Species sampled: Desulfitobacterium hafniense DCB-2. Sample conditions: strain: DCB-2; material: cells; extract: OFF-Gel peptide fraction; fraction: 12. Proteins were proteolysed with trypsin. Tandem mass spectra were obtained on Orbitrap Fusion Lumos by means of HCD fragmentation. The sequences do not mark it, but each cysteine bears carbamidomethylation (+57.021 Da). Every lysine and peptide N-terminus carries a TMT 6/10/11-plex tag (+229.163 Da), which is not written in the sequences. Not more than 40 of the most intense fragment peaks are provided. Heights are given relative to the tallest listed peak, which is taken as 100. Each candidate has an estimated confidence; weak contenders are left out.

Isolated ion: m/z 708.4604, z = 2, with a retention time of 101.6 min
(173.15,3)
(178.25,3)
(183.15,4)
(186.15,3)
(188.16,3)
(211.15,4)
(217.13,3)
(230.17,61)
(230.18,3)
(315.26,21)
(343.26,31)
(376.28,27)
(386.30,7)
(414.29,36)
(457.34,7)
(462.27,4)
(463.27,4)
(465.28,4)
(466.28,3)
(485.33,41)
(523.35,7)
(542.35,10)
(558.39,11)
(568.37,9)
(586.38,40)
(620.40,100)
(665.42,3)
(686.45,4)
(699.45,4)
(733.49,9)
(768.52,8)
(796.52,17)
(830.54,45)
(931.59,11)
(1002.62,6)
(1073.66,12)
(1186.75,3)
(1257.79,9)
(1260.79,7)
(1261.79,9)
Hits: {"LAATPLPFK": "very high"}
Monoisotopic mass: 1414.8954 Da
Precursor mass error: +7.7 ppm
Intensity explained: 87%
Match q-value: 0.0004
Source protein: Phosphohistidine phosphatase, SixA (Dhaf_2108, B8FS06)
Taxon: Desulfitobacterium hafniense
Precursor neutral mass: 1414.906 Da
Residues the ladder does not order: none
Fragment ions:
620.40  y3
230.17  intact tag
830.54  y5
485.33  b3
586.38  b4
414.29  b2
343.26  b1
376.28  y1
315.26  a1
796.52  b6
1073.66  y8
931.59  y6
558.39  a4
568.37  b4-H2O
733.49  y4
768.52  a6
386.30  a2
457.34  a3
523.35  y2
1002.62  y7
183.15  PL-CO internal
211.15  PL internal
699.45  p-H2O 2+
665.42  b5-H2O